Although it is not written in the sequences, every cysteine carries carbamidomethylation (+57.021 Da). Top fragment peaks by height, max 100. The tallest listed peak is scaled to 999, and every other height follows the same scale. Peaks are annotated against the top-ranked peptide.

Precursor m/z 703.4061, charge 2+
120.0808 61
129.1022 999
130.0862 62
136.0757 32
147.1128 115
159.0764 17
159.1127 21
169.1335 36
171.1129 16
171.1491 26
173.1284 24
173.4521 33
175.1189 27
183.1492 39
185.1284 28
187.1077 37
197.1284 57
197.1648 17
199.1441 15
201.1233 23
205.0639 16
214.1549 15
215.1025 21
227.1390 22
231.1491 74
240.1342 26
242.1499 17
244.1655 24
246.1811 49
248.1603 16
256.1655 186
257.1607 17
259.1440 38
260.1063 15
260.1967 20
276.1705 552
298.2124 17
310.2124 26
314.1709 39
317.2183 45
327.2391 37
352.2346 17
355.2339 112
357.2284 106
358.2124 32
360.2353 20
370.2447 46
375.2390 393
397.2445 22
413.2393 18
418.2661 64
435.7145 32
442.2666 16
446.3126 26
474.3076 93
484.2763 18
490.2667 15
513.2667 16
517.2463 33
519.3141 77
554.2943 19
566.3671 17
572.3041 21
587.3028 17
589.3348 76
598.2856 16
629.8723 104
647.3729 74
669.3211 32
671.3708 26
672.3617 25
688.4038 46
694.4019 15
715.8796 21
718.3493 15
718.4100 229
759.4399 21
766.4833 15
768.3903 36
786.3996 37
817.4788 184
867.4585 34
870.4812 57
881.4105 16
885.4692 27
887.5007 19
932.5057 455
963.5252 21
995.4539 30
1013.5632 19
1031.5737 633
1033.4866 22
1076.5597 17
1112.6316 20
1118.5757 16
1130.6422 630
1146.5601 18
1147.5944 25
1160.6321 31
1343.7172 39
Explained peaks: 129.1022: y1-H2O; 276.1705: y2-H2O; 147.1128: y1; 130.0862: y1-NH3; 120.0808: immonium F; 314.1709: b3; 867.4585: b9-H2O; 885.4692: b9; 171.1491: a2; 1112.6316: b11; 413.2393: b4; 484.2763: b5; 694.4019: precursor-H2O²⁺; 199.1441: b2
Putative peptide: VVDVAQTTAVKFK [90%]
Formula: C64H108N16O19 | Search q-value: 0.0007 | Source protein: DNA-binding protein HU-beta (hup, A0AA86ALK1) | Position in protein: 68-80
Looks chimeric with: KQIPVISPVATNDKLTEQK [z=3] - 257.1607: b2; 370.2447: b3; 566.3671: b5; 766.4833: b7; 1076.5597: y9; 1147.5944: y10; 1343.7172: y12

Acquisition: Organisms in this study: Sulfurospirillum multivorans and Sulfurospirillum cavolei NBRC 109482. Conditions of this sample: material: cells; extract: crude extract, short SDS gel cleanup. enzyme=trypsin. The spectra come from Orbitrap Fusion, and fragmentation was by HCD.